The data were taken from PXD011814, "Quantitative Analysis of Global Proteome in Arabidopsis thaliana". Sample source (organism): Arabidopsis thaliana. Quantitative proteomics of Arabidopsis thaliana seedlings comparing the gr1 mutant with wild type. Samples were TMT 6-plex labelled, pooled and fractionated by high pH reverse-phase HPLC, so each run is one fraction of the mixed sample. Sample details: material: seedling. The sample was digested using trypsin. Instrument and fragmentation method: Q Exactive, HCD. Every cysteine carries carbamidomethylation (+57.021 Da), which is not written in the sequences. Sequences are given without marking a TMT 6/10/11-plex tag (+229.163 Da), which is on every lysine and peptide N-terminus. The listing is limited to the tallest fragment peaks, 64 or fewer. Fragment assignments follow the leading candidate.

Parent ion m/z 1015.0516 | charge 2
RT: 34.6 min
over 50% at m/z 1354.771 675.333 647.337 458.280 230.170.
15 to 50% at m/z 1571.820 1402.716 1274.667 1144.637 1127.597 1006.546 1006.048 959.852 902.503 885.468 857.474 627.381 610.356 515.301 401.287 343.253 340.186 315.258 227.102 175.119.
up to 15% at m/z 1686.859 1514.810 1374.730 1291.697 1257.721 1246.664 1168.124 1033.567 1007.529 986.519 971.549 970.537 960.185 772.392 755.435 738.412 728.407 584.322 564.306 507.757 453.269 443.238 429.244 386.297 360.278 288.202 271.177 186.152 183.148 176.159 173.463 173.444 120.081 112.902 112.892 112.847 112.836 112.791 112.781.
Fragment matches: 120.081 Imm-F, 175.119 y1, 227.102 internal PE, 230.170 whole tag, 271.177 y2-NH3, 288.202 y2, 315.258 a1, 340.186 internal PIE, 343.253 b1, 401.287 y3, 453.269 internal PIEL, 458.280 b2, 515.301 b3, 564.306 y9-NH3^2+, 610.356 y5-NH3, 627.381 y5, 647.337 a4, 675.333 b4, 738.412 y6-NH3, 755.435 y6, 772.392 b5, 857.474 a6, 885.468 b6, 902.503 y7, 1006.048 parent-H2O^2+, 1006.546 parent-NH3^2+, 1127.597 b8, 1144.637 y9, 1246.664 a9, 1257.721 y10, 1274.667 b9, 1354.771 y11, 1374.730 a10, 1402.716 b10, 1514.810 y12, 1571.820 y13, 1686.859 y14
Call: LN(deam)GCPIELFQPEILR 99%
Calculated mass: 2028.0917 Da
Explained intensity: 82%
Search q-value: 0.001
Precursor neutral mass: 2028.089 Da
Order not fixed by the main ion series: E7-L8, P11-E12